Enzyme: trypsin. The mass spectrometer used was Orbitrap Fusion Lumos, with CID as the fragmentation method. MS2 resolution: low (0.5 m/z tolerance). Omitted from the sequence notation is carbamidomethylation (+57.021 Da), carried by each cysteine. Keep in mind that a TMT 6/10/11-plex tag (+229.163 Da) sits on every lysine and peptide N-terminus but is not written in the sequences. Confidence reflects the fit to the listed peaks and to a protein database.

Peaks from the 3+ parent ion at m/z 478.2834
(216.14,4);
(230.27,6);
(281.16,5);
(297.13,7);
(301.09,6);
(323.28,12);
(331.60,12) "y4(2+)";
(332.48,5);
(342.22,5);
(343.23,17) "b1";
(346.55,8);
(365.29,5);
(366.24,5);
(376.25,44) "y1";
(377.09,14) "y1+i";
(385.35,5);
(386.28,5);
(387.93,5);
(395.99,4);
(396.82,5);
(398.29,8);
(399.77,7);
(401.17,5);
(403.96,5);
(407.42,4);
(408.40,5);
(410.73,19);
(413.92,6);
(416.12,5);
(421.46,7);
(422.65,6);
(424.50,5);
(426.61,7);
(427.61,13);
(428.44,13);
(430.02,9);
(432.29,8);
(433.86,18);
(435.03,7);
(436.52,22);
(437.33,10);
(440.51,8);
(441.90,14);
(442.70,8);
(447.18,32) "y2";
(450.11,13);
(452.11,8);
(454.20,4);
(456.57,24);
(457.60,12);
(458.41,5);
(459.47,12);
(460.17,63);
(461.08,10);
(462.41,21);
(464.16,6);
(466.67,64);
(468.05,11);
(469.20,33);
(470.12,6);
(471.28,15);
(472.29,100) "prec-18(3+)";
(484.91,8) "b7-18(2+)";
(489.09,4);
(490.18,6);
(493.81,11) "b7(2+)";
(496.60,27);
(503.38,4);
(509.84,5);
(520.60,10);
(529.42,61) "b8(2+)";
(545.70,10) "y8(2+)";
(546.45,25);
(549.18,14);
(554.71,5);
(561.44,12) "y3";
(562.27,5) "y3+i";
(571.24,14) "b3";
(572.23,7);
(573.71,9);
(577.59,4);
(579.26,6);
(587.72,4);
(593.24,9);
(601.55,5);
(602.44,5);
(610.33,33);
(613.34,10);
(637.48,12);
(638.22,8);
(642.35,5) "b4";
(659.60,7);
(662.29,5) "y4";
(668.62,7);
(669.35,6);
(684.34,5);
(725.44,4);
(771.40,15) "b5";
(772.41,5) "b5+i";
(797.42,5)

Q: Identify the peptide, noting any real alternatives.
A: LIDAETNAK, 0.99